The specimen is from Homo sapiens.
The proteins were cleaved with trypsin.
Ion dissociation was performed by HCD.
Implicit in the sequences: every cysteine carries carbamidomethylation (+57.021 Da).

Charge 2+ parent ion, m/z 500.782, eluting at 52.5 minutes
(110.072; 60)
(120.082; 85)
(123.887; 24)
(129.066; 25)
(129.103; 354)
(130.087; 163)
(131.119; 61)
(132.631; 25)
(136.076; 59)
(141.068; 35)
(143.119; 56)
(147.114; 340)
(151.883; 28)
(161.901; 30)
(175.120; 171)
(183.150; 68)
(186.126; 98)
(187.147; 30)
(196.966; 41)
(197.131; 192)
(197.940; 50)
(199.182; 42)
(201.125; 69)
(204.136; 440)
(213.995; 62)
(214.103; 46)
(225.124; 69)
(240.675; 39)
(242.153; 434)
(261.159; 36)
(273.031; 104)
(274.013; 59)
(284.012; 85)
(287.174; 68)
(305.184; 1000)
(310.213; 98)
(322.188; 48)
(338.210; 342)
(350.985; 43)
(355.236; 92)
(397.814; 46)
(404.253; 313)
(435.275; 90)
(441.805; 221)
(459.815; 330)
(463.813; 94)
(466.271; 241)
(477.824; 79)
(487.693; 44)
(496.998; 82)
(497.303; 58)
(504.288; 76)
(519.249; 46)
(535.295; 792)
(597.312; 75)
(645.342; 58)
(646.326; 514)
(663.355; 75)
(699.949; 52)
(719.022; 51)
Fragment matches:
y1-H2O	129.103
y1-NH3	130.087
y1	147.114
y2-H2O	186.126
a2	197.131
int VT	201.125
y2	204.136
b2	225.124
int LQ	242.153
y3-H2O	287.174
y3	305.184
a3	310.213
b3	338.210
int LLQ	355.236
y4	404.253
b4	466.271
y5	535.295
b5	597.312
y6-H2O	645.342
y6-NH3	646.326
y6	663.355
Peptide call: (pyro)-QLLQMVTGK, secure, 99%
Monoisotopic mass: 999.5423 Da
Share of listed intensity explained: 68%
Residues the ladder does not order: Q1-L2